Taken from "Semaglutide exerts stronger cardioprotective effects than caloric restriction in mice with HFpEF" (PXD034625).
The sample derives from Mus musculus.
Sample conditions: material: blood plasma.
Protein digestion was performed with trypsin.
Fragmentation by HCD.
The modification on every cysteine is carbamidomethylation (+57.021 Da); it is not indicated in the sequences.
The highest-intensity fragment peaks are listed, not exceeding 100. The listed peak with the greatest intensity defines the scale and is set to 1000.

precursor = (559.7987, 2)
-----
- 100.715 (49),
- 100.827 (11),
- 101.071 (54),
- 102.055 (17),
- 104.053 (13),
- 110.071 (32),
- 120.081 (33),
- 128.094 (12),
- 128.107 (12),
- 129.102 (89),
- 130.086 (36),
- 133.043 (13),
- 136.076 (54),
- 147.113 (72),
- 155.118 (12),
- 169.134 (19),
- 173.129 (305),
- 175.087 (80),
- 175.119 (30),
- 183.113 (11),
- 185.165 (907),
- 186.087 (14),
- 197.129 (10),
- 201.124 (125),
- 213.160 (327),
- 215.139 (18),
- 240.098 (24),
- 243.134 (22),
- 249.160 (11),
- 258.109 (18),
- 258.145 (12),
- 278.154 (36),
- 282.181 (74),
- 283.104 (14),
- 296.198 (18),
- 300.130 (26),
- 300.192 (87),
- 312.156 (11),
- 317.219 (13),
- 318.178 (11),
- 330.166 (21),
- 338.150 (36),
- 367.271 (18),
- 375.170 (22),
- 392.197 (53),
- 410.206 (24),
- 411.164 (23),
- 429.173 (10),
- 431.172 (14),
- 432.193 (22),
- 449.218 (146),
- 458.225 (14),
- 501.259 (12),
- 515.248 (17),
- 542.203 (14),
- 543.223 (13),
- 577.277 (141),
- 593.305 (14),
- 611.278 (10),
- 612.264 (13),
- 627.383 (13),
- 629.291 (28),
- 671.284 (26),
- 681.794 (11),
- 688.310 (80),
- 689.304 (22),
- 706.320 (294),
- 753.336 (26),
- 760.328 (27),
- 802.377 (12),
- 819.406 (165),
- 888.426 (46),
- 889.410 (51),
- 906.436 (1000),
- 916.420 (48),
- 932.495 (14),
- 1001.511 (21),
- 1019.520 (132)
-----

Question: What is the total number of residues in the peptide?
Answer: Residues: 10.

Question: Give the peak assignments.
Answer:
147.113,y1
278.154,y2
392.197,y3
449.218,y4
577.277,y5
706.320,y6
819.406,y7
410.206,y7^2
906.436,y8
1019.520,y9
213.160,b2
300.192,b3
129.102,y1-18
130.086,y1-17
375.170,y3-17
432.193,y4-17
688.310,y6-18
802.377,y7-17
888.426,y8-18
889.410,y8-17
1001.511,y9-18
501.259,y9-18^2
282.181,b3-18
185.165,a2
173.129,internal LS-28
183.113,internal LS-18
186.087,internal QG
201.124,internal LS
215.139,internal LE-28
240.098,internal EQ-18
243.134,internal LE
258.109,internal EQ
300.130,internal QGN
312.156,internal SLE-18
330.166,internal SLE
429.173,internal EQGN
431.172,internal QGNM
458.225,internal SLEQ
101.071,imm. Q
102.055,imm. E
104.053,imm. M

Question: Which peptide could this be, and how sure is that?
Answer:
#1 VLSLEQGNMK	0.99